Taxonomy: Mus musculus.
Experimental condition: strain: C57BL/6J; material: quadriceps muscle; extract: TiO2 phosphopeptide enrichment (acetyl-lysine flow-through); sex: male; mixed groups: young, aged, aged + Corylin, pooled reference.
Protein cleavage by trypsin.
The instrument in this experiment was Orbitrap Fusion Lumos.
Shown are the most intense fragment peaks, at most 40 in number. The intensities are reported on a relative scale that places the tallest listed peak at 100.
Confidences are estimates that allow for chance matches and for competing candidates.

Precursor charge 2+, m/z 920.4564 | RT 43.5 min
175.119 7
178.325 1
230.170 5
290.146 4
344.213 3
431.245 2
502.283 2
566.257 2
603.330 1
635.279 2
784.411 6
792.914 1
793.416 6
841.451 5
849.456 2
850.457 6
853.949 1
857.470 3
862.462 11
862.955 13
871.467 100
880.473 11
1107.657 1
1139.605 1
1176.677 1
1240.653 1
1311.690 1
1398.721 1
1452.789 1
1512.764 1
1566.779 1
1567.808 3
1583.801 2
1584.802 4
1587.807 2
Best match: (tmt)-NSATFK(tmt)S(ph)FEDR - confident, 99%
Modifications: a TMT 6/10/11-plex tag on the N-terminus, a TMT 6/10/11-plex tag on K6 and phosphorylation on S7 | Calculated monoisotopic mass: 1838.8970 Da | Mass error: +0.7 ppm | Share of listed intensity explained: 68% | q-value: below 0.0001
Fragment annotation: 871.47 is p-H3PO4^2; 175.12 is y1; 784.41 is b10-H3PO4^2; 230.17 is whole tag; 290.15 is y2; 1567.81 is b10-H3PO4; 344.21 is b1; 566.26 is y4; 431.25 is b2; 635.28 is y5-H3PO4; 502.28 is b3; 603.33 is b4; 1398.72 is y10-H3PO4; 1176.68 is b7-H3PO4; 1107.66 is b6; 1452.79 is b9-H3PO4; 1311.69 is y9-H3PO4; 1240.65 is y8-H3PO4; 1139.61 is y7-H3PO4